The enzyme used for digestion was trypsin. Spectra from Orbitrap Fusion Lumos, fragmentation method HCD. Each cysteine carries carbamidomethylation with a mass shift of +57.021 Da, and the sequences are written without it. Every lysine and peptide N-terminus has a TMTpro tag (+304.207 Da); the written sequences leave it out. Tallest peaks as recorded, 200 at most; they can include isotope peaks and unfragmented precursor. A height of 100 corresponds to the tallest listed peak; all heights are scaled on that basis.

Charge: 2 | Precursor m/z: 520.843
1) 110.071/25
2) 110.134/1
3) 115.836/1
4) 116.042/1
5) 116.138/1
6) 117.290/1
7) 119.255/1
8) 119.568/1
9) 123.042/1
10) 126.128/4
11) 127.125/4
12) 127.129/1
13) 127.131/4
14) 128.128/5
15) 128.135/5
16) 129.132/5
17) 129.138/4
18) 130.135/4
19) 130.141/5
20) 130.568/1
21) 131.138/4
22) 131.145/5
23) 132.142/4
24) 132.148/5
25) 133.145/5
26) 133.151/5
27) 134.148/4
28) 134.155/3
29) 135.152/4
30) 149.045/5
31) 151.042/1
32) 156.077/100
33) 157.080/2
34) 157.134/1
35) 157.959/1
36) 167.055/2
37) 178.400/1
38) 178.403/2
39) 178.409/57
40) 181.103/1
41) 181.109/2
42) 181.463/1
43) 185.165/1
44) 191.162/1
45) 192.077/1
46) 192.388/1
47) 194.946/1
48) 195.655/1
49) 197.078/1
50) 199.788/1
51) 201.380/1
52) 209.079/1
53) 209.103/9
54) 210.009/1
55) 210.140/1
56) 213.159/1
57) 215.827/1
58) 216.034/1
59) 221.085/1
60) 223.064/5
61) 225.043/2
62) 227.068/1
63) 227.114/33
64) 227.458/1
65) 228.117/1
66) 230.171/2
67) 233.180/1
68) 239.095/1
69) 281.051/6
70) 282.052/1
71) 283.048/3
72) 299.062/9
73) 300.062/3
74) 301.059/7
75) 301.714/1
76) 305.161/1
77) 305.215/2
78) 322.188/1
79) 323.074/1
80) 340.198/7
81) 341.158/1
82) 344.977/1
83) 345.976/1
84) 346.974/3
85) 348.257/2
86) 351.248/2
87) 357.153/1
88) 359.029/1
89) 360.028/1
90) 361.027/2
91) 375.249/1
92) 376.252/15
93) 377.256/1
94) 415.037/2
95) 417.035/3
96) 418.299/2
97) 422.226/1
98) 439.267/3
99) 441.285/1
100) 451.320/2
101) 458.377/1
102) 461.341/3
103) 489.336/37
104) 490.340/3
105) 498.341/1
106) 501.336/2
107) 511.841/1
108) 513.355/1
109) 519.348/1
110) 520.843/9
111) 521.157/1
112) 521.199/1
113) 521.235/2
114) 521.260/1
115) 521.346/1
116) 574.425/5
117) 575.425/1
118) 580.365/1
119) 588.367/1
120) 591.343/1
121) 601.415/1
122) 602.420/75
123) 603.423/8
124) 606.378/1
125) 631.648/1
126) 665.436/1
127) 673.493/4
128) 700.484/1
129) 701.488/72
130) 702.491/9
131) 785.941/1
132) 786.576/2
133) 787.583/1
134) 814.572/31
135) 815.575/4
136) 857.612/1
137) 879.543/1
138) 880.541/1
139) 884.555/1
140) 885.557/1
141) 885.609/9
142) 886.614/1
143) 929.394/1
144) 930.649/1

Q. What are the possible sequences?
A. ALIVLAH
Assignment confidence: 95%
Not ruled out: none close

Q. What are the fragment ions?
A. 156.077: y1, 227.114: y2, 340.198: y3, 439.267: y4, 665.436: y6, 376.252: b1, 489.336: b2, 602.420: b3, 701.488: b4, 814.572: b5, 885.609: b6, 209.103: y2-18, 322.188: y3-18, 348.257: a1, 461.341: a2, 574.425: a3, 673.493: a4, 786.576: a5, 857.612: a6, 511.841: p-18(2+), 520.843: p(2+), 185.165: internal IV-28, 213.159: internal IV, 110.071: Imm-H, 305.215: cleaved tag, 126.128: reporter, 127.125: reporter, 127.129: reporter, 127.131: reporter, 128.128: reporter, 128.135: reporter, 129.132: reporter, 129.138: reporter, 130.135: reporter, 130.141: reporter, 131.138: reporter, 131.145: reporter, 132.142: reporter, 132.148: reporter, 133.145: reporter, 133.151: reporter, 134.148: reporter, 134.155: reporter, 135.152: reporter, 157.080: y1+i, 228.117: y2+i, 377.256: b1+i, 490.340: b2+i, 575.425: a3+i, 603.423: b3+i, 702.491: b4+i, 787.583: a5+i, 815.575: b5+i, 886.614: b6+i